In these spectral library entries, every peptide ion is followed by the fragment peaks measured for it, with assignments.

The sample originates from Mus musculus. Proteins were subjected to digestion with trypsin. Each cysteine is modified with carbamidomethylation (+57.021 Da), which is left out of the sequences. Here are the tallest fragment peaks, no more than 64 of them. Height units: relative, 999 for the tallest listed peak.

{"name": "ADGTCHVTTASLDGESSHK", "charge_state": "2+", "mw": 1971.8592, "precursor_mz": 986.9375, "mz": [110.072,137.593,138.054,147.112,156.077,168.064,204.085,209.138,225.098,266.160,284.171,298.096,302.168,354.948,371.202,386.217,428.166,458.233,487.151,498.197,555.230,614.236,615.229,624.217,626.280,642.230,644.298,713.306,723.280,725.843,734.851,741.300,759.315,815.353,824.335,842.333,856.359,872.413,884.894,893.900,904.873,922.887,923.385,925.376,941.422,943.396,959.434,969.431,977.930,978.436,1014.424,1030.473,1082.599,1105.465,1131.530,1132.517,1214.548,1232.579,1234.562,1329.552,1331.639,1469.705,1516.630,1690.674], "intensity": [705,73,233,102,81,142,248,89,100,202,331,126,152,93,171,76,79,317,75,83,225,339,131,88,80,819,716,430,169,78,190,948,206,85,117,240,77,89,88,419,91,99,222,101,137,135,311,145,348,616,162,392,102,103,406,246,252,999,155,222,384,159,102,117], "ion": ["imm(H)","","","y(1)","","","","","int(SH)","y(2)-H2O","y(2)","int(CH)","int(VTT)","","y(3)","","","y(4)","","","","a(6)","","b(6)-H2O","y(6)-H2O","b(6)","y(6)","","b(7)-H2O","y(14)-H2O²⁺","y(14)²⁺","b(7)","y(7)","","b(8)-H2O","b(8)","","y(8)","y(17)-H2O²⁺","y(17)²⁺","b(18)-H2O²⁺","","","b(9)-H2O","y(9)-H2O","b(9)","y(9)","","p-H2O²⁺","p-NH3²⁺","b(10)","y(10)","","","y(11)","","b(12)","y(12)","","b(13)","y(13)","","",""]}
Confidence: 99%

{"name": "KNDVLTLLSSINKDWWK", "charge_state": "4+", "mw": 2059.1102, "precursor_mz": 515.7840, "mz": [120.081,129.102,130.065,130.086,144.081,147.113,159.091,173.128,187.144,199.180,201.123,215.142,226.118,227.174,230.076,243.145,270.142,323.134,329.146,333.191,336.189,340.161,341.145,345.216,358.171,361.215,369.729,412.217,429.242,438.721,439.228,440.211,457.239,495.262,519.269,538.779,540.276,542.329,544.253,553.299,558.288,570.323,573.292,582.295,629.831,630.326,634.296,638.836,645.321,653.359,671.371,695.380,730.332,745.904,758.405,762.396,766.448,784.456,831.394,876.436,989.516,1076.548,1163.583,1276.672], "intensity": [233,322,88,274,74,440,372,274,580,327,169,264,133,139,87,194,205,76,216,241,77,98,98,129,208,106,253,89,118,74,98,146,646,150,351,403,74,99,76,102,84,481,98,999,83,92,238,733,128,439,347,205,77,180,78,182,110,256,79,471,169,199,342,104], "ion": ["","y(1)-H2O","","y(1)-NH3","","y(1)","imm(W)","int(LS-CO)","","int(LL-CO)","int(LS)","","b(2)-NH3","int(LL)","int(ND)","b(2)","","","int(NDV)","y(2)","b(6)²⁺","b(3)-H2O","b(3)-NH3","","b(3)","","","","a(4)","y(6)²⁺","b(4)-H2O","b(4)-NH3","b(4)","y(7)²⁺","y(3)","y(8)²⁺","","a(5)","int(NKDW)","b(5)-NH3","","b(5)","y(9)-H2O²⁺","y(9)²⁺","y(10)-H2O²⁺","y(10)-NH3²⁺","y(4)","y(10)²⁺","","b(6)-H2O","b(6)","y(11)²⁺","","y(12)²⁺","","y(5)","b(7)-H2O","b(7)","","y(6)","y(7)","y(8)","y(9)","y(10)"]}
Confidence: 99%

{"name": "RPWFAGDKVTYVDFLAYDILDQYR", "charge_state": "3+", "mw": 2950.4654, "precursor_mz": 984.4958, "mz": [110.072,120.081,129.102,136.076,147.113,159.091,173.128,175.119,183.149,185.165,201.123,213.160,232.140,235.144,237.123,242.150,254.161,263.102,265.118,345.224,466.241,520.280,529.304,570.801,579.804,581.266,587.304,647.340,658.347,661.337,694.352,696.877,701.867,702.367,710.878,711.369,745.386,768.383,792.389,807.438,828.423,830.391,833.414,841.920,847.415,858.462,884.464,922.462,958.490,973.493,1029.552,1057.554,1073.529,1074.540,1085.527,1156.564,1158.587,1260.619,1269.651,1372.684,1416.715,1423.692,1531.740,1630.802], "intensity": [119,444,338,436,107,210,110,312,89,181,186,174,231,83,170,84,146,85,224,159,344,145,346,90,97,164,132,137,225,104,212,150,97,109,146,105,310,323,86,353,111,415,85,138,213,105,133,480,200,198,102,262,116,208,835,999,155,122,394,90,291,151,359,132], "ion": ["","imm(F)","","imm(Y)","","imm(W)","int(VT-CO)","y(1)","","","int(VT)","","","","int(TY-CO)","","b(2)","int(DF)","int(TY)","","y(3)","b(9)-H2O²⁺","","b(10)-H2O²⁺","b(10)²⁺","y(4)","b(4)","","b(5)","b(11)²⁺","y(5)","","b(12)-H2O²⁺","b(12)-NH3²⁺","b(12)²⁺","","","b(13)²⁺","","y(6)","","b(7)","b(14)-NH3²⁺","b(14)²⁺","","","","y(7)","b(8)","","","b(9)","","","y(8)","y(9)","","","y(10)","","y(11)","","y(12)","y(13)"]}
Confidence: 99%